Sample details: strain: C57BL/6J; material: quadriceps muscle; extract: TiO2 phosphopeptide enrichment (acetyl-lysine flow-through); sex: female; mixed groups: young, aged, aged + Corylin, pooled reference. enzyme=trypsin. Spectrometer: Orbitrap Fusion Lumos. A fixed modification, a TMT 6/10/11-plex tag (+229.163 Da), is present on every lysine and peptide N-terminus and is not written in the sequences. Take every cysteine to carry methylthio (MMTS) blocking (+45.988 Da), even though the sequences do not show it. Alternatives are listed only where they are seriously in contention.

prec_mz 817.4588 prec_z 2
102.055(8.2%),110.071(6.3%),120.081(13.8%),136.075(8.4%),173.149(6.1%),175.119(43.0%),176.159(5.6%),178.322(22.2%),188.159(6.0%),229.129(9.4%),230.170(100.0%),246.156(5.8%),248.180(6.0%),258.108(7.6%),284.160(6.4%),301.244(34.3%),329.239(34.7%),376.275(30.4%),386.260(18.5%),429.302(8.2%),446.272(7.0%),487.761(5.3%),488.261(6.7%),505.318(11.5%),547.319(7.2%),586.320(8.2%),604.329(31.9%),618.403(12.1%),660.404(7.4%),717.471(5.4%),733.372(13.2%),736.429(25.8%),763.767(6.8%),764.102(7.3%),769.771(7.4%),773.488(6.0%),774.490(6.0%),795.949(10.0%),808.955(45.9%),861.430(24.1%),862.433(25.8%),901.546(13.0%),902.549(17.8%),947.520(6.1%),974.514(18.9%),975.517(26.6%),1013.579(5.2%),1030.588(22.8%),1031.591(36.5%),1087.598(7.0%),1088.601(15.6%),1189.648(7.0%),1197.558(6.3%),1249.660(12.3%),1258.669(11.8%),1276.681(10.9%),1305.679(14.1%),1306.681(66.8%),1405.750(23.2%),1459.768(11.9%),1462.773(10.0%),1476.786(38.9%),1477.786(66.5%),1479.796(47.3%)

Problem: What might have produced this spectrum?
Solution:
- VGW[+31.9898]EQLLTSIAR (0.90)

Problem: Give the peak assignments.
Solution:
102.055 Imm-E
175.119 y1
229.129 y2-NH3
230.170 intact tag
246.156 y2
301.244 a1
329.239 b1
386.260 b2
446.272 y4
547.319 y5
586.320 b3-H2O
604.329 b3
660.404 y6
733.372 b4
773.488 y7
774.490 y7 isotope
861.430 b5
862.433 b5 isotope
901.546 y8
974.514 b6
1030.588 y9
1087.598 b7
1305.679 y11

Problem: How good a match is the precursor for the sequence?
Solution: theoretical_mz=817.4592; error=-0.5 ppm.

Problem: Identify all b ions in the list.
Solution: b1, b2, b3, b4, b5, b6 and b7.

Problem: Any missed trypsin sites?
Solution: No missed cleavages.

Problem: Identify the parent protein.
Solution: Alpha-actinin-3 (Actn3, O88990), residues 728 to 739.